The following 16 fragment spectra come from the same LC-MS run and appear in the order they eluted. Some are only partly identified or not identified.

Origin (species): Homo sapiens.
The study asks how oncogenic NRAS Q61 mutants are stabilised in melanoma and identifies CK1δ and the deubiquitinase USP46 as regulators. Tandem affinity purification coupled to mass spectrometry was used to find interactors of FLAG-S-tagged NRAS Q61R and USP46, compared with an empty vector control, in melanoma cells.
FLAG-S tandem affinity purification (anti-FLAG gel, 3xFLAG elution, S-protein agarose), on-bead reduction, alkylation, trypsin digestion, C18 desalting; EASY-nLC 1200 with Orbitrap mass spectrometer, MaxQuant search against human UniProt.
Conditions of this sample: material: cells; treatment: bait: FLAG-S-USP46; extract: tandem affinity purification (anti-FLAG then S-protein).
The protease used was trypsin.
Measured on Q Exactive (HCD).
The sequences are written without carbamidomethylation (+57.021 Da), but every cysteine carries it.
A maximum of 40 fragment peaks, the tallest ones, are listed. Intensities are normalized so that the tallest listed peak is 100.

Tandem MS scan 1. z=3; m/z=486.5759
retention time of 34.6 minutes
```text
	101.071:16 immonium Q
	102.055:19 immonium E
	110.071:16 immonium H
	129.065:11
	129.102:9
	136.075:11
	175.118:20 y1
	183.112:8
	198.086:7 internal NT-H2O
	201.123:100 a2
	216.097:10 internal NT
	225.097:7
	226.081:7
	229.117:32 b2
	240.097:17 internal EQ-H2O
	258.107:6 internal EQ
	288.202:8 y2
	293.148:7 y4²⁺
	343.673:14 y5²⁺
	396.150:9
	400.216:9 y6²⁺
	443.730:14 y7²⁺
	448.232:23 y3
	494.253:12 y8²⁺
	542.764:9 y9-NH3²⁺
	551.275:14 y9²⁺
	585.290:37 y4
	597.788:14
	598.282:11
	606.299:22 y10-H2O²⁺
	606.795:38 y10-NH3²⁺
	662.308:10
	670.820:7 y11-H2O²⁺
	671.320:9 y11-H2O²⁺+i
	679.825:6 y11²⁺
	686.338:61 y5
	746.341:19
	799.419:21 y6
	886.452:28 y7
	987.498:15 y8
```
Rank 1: VEQNTSITHCLR
Probability: 0.99
Close rivals: -
Mods: only the fixed ones | Elemental formula: C59H100N20O21S | Precursor error: -2.3 ppm | Intensity explained: 84%

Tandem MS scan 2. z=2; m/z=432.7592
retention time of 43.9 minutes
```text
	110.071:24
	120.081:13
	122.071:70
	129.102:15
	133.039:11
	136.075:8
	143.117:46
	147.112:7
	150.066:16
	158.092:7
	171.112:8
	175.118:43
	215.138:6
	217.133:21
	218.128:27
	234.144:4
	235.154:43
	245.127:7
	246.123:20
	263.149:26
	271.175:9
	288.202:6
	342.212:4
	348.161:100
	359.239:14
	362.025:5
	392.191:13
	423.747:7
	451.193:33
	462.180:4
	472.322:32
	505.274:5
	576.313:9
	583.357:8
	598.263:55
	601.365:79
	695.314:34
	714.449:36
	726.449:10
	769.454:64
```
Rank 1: no reliable match

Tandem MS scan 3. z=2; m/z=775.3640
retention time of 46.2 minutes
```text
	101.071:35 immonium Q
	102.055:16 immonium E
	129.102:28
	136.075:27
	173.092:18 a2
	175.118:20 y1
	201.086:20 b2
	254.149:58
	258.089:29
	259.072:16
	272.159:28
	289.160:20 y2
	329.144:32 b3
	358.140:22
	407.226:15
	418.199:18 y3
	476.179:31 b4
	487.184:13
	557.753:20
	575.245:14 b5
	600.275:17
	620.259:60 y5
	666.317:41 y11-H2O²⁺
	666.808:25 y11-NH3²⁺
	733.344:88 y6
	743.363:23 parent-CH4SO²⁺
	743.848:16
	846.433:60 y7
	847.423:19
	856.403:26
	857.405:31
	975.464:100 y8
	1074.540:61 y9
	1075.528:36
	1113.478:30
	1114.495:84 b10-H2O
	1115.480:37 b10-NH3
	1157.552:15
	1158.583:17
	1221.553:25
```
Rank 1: AQ(deam)QM(ox)VEILSDENR
Probability: 0.98
Close rivals: -
Mods: deamidation on Q2 and oxidation on M4 | Elemental formula: C62H104N18O26S | Precursor error: +2.9 ppm | Intensity explained: 62% | From protein: Angiomotin (AMOT, Q4VCS5) | Protein positions: 434-446

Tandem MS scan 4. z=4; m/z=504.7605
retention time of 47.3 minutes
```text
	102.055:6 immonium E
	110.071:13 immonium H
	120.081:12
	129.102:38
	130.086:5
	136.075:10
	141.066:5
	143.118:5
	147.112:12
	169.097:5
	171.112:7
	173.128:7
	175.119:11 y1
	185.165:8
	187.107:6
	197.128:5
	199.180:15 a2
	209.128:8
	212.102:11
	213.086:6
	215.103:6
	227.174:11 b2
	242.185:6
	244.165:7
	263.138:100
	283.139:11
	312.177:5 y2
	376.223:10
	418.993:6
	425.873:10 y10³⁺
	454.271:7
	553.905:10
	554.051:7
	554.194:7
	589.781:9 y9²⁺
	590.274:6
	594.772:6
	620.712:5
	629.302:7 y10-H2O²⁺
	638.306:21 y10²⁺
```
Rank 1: ILVDVSNPTEQ(deam)EHLQHR
Probability: 0.25
Close rivals: ILVDVSNPTEQEHLQ(deam)HR (prob. 0.25)

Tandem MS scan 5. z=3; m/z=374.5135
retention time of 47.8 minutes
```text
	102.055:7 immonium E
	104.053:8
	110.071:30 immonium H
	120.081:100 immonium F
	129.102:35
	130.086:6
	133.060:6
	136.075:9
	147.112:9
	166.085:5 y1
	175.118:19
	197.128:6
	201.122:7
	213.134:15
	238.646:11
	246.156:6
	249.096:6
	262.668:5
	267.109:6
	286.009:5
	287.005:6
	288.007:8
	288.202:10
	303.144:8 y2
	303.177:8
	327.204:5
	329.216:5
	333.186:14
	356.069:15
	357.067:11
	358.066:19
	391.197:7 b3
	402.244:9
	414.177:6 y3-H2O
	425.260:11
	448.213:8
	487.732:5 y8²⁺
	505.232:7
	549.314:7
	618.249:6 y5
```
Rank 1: FKDLGEEHF
Probability: 0.80
Close rivals: -

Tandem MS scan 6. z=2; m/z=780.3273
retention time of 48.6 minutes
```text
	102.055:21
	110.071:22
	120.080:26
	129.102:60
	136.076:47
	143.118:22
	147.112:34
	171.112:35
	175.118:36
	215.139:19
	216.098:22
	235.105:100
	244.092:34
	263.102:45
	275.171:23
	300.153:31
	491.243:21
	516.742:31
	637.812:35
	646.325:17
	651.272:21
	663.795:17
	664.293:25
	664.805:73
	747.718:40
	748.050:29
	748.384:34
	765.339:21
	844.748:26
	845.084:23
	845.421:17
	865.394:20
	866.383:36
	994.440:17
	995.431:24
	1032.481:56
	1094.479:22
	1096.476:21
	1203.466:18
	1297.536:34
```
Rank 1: not identified

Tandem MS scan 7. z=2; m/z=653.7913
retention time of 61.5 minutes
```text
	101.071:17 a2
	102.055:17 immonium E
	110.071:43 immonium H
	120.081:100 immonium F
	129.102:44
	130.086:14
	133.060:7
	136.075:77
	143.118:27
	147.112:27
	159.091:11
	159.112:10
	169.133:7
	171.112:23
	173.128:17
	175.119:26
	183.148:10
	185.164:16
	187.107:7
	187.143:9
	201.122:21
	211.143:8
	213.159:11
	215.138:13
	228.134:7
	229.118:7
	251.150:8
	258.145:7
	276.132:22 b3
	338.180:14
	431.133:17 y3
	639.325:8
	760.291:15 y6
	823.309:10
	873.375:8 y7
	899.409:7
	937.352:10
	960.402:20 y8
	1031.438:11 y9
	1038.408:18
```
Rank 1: GAFASLSELHCD
Probability: 0.90
Close rivals: -
Mods: only the fixed ones | Elemental formula: C55H83N15O20S | Precursor error: +1.6 ppm | Intensity explained: 36% | From protein: Hemoglobin fetal subunit beta (P02081) | Protein positions: 82-93

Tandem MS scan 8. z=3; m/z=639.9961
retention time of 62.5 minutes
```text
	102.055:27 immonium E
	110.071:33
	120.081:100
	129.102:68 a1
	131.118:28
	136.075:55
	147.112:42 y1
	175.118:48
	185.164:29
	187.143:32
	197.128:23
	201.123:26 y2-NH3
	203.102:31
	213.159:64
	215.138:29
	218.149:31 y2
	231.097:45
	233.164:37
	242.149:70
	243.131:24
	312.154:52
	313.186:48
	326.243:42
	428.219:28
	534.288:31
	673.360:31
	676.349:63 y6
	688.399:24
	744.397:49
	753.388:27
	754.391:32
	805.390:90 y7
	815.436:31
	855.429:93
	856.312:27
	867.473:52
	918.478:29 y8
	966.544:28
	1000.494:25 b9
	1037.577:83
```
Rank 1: (fo)-KKVDDDLGTIESLEEAK
Probability: 0.20
Close rivals: KKVDDDLGT(fo)IESLEEAK (prob. 0.10)

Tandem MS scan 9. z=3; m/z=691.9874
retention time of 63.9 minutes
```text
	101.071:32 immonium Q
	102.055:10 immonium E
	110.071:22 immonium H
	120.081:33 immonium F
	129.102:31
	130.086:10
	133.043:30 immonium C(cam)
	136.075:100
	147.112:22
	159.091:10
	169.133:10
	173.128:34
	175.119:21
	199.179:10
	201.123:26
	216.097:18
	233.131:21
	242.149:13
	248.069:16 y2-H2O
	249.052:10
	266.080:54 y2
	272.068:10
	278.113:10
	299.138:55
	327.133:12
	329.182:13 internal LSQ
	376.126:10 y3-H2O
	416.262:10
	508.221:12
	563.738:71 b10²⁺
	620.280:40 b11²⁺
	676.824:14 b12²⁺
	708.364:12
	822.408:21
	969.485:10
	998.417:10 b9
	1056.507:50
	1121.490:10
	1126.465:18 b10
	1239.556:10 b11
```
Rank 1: MTSHHFEGAQILSQLQCS
Probability: 0.90
Close rivals: -
Mods: only the fixed ones | Elemental formula: C87H136N26O29S2 | Precursor error: -0.2 ppm | Intensity explained: 41% | From protein: Unconventional myosin-VI (MYO6, Q9UM54) | Protein positions: 675-692

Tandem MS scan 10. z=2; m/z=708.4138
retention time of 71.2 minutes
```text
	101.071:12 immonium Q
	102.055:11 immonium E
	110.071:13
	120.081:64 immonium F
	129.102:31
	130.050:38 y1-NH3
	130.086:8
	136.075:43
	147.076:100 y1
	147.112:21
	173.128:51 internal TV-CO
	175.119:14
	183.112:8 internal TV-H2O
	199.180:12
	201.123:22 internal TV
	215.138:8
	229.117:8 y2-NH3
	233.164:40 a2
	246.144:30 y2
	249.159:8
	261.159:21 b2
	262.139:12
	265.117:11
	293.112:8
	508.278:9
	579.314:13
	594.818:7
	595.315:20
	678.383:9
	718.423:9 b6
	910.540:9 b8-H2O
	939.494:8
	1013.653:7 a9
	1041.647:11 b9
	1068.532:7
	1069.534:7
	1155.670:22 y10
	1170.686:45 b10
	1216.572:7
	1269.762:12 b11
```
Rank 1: LFTTVRPLIEVQ
Probability: 0.75
Close rivals: -

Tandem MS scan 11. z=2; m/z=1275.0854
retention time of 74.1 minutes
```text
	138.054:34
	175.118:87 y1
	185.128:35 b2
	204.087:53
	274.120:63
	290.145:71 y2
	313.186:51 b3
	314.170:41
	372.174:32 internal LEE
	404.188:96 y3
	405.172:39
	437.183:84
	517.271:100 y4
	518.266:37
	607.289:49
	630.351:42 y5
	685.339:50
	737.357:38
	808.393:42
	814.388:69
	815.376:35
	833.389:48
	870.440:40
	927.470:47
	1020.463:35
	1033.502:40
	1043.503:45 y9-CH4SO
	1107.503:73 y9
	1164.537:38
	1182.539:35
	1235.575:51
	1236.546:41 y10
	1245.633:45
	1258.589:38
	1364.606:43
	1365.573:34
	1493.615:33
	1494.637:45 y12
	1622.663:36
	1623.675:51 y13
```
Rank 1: IAQLEEELEEEQ(deam)SNM(ox)ELLNDR
Probability: 0.85
Close rivals: IAQ(deam)LEEELEEEQSNM(ox)ELLNDR (prob. 0.10)
Mods: deamidation on Q12 and oxidation on M15 | Elemental formula: C104H169N27O45S | Precursor error: +3.0 ppm | Intensity explained: 39% | From protein: Myosin-10 (MYH10, P35580) | Protein positions: 1738-1758

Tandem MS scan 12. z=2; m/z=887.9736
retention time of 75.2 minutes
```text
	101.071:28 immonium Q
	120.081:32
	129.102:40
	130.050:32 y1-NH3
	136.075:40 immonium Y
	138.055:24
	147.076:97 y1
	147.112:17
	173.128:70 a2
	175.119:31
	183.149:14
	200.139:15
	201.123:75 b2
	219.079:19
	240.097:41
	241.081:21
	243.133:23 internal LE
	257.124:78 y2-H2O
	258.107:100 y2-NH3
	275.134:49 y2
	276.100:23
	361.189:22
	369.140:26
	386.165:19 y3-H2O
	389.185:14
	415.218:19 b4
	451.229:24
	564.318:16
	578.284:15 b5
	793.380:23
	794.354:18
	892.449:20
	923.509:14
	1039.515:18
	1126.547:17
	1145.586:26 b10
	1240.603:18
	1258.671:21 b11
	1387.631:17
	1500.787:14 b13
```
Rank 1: SIVDYKPNLDLLEQQ
Probability: 0.90
Close rivals: -
Mods: none | Elemental formula: C79H127N19O27 | Precursor error: +10.0 ppm | Intensity explained: 57% | From protein: Alpha-actinin-4 (ACTN4, O43707) | Protein positions: 696-710

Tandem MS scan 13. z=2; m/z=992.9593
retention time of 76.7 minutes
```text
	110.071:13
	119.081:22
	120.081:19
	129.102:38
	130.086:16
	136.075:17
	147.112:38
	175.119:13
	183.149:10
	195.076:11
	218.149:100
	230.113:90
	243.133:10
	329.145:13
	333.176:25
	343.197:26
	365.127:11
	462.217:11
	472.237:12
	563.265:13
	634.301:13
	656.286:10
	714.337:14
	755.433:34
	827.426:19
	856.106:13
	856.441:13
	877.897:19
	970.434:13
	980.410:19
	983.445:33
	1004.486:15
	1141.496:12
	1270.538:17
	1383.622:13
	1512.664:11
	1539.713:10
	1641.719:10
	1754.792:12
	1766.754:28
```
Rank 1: no confident match

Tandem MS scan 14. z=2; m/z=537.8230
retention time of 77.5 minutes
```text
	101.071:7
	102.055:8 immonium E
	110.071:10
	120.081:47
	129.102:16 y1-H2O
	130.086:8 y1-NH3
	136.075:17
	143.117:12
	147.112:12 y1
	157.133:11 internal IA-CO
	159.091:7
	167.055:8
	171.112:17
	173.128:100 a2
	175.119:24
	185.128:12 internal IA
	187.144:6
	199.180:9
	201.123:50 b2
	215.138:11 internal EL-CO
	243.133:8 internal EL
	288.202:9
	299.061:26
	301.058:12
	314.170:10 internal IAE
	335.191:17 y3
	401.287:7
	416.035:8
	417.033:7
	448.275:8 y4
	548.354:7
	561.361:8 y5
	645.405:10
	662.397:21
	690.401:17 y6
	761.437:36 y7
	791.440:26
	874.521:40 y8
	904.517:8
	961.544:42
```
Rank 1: SIIAELLSTK
Probability: 0.99
Close rivals: -
Mods: none | Elemental formula: C48H87N11O16 | Precursor error: -1.7 ppm | Intensity explained: 52% | From protein: Unconventional myosin-Id (MYO1D, O94832) | Protein positions: 298-307

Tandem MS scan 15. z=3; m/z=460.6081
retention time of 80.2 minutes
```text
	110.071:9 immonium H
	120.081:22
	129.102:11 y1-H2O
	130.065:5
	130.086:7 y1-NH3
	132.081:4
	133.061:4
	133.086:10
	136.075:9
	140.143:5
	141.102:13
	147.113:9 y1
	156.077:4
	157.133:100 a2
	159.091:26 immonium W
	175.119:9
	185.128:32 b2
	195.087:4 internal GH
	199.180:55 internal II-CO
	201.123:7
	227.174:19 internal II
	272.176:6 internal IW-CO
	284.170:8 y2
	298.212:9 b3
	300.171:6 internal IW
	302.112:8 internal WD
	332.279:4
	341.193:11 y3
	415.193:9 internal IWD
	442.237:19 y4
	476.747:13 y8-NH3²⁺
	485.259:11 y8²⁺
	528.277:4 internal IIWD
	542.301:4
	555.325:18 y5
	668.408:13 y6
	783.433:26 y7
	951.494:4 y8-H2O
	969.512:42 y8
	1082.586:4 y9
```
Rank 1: AIIIWDILTGHK
Probability: 0.99
Close rivals: -
Mods: none | Elemental formula: C66H106N16O16 | Precursor error: +3.8 ppm | Intensity explained: 83% | From protein: Eukaryotic translation initiation factor 3 subunit B (EIF3B, P55884) | Protein positions: 403-414

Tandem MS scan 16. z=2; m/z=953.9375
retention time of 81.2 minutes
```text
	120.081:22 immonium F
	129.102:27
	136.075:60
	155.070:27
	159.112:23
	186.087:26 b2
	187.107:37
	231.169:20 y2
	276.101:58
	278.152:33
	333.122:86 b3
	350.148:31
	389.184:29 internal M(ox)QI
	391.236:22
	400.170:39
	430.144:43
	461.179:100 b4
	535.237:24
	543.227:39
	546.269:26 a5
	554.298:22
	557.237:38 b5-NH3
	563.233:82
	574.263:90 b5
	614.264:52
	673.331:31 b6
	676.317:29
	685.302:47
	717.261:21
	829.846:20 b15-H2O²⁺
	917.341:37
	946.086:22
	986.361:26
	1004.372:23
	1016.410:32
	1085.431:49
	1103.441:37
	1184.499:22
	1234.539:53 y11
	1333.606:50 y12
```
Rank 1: NAM(ox)QIVGFMDHEAESVL
Probability: 0.90
Close rivals: -
Mods: oxidation on M3 | Elemental formula: C81H127N21O28S2 | Precursor error: +0.2 ppm | Intensity explained: 38% | From protein: Unconventional myosin-Ib (MYO1B, O43795) | Protein positions: 256-272